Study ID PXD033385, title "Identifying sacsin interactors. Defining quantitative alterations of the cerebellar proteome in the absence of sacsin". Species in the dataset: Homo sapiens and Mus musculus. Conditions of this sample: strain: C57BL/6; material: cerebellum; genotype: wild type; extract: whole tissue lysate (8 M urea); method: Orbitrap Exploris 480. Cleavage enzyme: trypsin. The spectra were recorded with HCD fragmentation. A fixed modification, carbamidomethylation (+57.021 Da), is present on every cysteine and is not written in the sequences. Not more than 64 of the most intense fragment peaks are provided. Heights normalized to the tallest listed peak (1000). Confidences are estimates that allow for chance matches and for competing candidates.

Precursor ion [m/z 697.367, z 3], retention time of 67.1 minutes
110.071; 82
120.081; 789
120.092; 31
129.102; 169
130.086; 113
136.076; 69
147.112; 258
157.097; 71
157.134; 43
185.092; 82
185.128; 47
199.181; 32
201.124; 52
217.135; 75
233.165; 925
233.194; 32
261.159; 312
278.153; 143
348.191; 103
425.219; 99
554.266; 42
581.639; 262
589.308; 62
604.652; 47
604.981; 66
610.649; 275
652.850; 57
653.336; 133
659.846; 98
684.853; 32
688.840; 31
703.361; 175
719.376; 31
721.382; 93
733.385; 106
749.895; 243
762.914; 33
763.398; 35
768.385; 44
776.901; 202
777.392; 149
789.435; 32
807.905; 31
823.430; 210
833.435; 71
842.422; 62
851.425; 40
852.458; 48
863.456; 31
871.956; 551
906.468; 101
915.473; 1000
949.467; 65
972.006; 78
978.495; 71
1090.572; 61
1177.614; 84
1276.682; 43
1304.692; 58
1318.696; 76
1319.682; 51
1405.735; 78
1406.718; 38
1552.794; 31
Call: FISPFGHGLRPLDVEFMK
Match confidence: very strong, 99%
Theoretical neutral mass: 2089.0819 Da; Explained intensity: 76%; Backbone bonds with an ion: 13 of 17; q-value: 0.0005; Termini: one end was not made by the enzyme; Residues the ladder does not order: G8-R10, P11-D13
Interpreted peaks: y1 = 147.112; y2 = 278.153; y3 = 425.219; y4 = 554.266; y5 = 653.336; y8 = 978.495; y11 = 1304.692; y11^2 = 652.850; y12^2 = 721.382; y13^2 = 749.895; y14^2 = 823.430; y15^2 = 871.956; y15^3 = 581.639; y16^2 = 915.473; y16^3 = 610.649; y17^2 = 972.006; b2 = 261.159; b3 = 348.191; b13^2 = 719.376; b15^2 = 833.435; y1-18 = 129.102; y1-17 = 130.086; y15-17^2 = 863.456; y16-18^2 = 906.468; b7-18 = 768.385; a2 = 233.165; int(SP-28) = 157.097; int(SP) = 185.092; int(IS) = 201.124; imm(H) = 110.071; imm(F) = 120.081